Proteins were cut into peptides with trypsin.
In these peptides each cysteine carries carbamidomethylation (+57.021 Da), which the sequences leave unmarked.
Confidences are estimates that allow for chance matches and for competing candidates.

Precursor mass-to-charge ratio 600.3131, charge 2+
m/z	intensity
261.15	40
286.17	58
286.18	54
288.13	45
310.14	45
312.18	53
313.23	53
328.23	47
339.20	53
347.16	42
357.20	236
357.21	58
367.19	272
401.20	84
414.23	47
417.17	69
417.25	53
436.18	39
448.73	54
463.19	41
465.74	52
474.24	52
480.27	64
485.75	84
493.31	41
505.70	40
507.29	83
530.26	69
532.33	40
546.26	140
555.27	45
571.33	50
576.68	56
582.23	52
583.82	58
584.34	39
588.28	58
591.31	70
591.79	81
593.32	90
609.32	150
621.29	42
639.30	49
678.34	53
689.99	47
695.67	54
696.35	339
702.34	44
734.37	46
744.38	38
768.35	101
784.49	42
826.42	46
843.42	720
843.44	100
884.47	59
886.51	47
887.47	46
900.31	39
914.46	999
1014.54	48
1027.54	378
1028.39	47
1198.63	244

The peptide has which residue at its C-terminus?
K (lysine).

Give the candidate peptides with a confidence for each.
TAIAFSELYGK
Confidence: confident, 99%

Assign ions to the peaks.
  286.18 b3
  339.20 b4-H2O
  357.21 b4
  367.19 y3
  448.73 y8-H2O++
  480.27 y4
  591.31 b6
  609.32 y5
  678.34 y6-H2O
  696.35 y6
  702.34 b7-H2O
  843.42 y7
  914.46 y8
  1027.54 y9

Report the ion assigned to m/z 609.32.
The peak at m/z 609.32 comes from y5, that is, the last 5 residues (ELYGK), charge 1+.

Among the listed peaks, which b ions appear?
b3, b4 and b6.

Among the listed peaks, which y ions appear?
y3, y4, y5, y6, y7, y8 and y9.